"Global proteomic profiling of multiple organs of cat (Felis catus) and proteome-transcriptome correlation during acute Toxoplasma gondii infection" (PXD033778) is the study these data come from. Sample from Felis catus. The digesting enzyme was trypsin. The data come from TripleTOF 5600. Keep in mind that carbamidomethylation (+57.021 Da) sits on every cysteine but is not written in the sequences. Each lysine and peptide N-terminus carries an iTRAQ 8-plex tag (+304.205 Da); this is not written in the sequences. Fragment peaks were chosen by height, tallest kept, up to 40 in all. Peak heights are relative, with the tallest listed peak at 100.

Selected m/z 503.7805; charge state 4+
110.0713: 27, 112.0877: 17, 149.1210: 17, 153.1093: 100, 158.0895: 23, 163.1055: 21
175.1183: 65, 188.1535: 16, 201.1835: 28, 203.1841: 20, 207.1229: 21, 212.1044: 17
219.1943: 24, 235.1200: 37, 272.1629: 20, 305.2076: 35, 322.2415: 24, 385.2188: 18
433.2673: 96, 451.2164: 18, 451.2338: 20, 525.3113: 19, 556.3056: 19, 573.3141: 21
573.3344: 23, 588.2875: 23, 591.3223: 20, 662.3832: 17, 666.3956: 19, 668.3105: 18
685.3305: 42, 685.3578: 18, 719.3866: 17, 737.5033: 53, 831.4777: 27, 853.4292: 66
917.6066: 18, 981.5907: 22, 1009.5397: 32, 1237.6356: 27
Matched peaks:
| m/z | ion |
|---|---|
| 175.1183 | y1 |
| 451.2338 | y3 |
| 588.2875 | y4 |
| 685.3305 | y5 |
| 853.4292 | y7 |
| 1009.5397 | y8 |
| 1237.6356 | y10 |
| 433.2673 | b1 |
| 662.3832 | b4 |
| 158.0895 | y1-NH3 |
| 668.3105 | y5-NH3 |
| 573.3344 | b3-H2O |
| 207.1229 | int(PH-CO) |
| 235.1200 | int(PH) |
| 385.2188 | int(IDR) |
| 110.0713 | immonium H |
| 112.0877 | immonium R-NH3 |
Peptide candidates:
  QASALIDRPAPHFER - 0.99
Elemental formula: C82[13C]7H142N27[15N]O25 | Protein match: Protein 4.1 (EPB41, A0ABI7ZZS3) | Location: 520-534 | Species: Felis catus | Precursor neutral mass: 2011.093 Da